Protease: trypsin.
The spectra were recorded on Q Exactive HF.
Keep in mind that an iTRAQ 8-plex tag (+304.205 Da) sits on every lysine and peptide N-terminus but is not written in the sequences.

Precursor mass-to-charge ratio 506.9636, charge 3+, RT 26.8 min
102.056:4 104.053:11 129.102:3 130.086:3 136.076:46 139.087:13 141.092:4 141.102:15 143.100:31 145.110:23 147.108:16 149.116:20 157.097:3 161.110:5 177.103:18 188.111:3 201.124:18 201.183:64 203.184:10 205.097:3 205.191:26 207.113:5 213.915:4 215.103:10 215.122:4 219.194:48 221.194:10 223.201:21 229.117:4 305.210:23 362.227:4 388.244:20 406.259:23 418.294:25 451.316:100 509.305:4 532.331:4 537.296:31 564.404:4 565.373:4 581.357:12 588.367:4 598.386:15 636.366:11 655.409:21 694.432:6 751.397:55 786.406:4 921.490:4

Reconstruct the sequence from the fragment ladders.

The neutral mass is 1517.869 Da for the 3+ precursor at m/z 506.9636.

y series, read from the C-terminus, starting from water plus a proton (19.018):
y1 451.316: +432.298 = K(+304.21)
y2 598.386: +147.070 = F
y3 655.409: +57.023 = G
Difference between MH+ and the last y ion: 863.47 = a gap, left open

Beginning at a proton (1.007), read the b ions from the N-terminus:
b1 406.259: +405.252 = T with the terminal +304.21
b2 537.296: +131.037 = M
b3 636.366: +99.070 = V
b4 751.397: +115.031 = D
b6 921.490: +170.093 = a gap that could be A + V, or G + L/I
From the last b ion to the whole peptide (MH+, less water): 579.38 = a gap that could be F + K(+304.21)

b 751.397 plus y 655.409 differs from the neutral mass plus two protons by 113.08 = L/I

The assignment is TMVDLGFK, and calculation gives its mass as 1517.874 Da. The steps do not tell L from I, so the letters chosen there are not shown by the ladders.

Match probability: 99%
Peaks accounted for: {"104.053": "immonium M", "305.210": "tag ion", "406.259": "b1", "451.316": "y1", "509.305": "a2", "537.296": "b2", "581.357": "y2-NH3", "598.386": "y2", "636.366": "b3", "655.409": "y3", "751.397": "b4", "921.490": "b6"}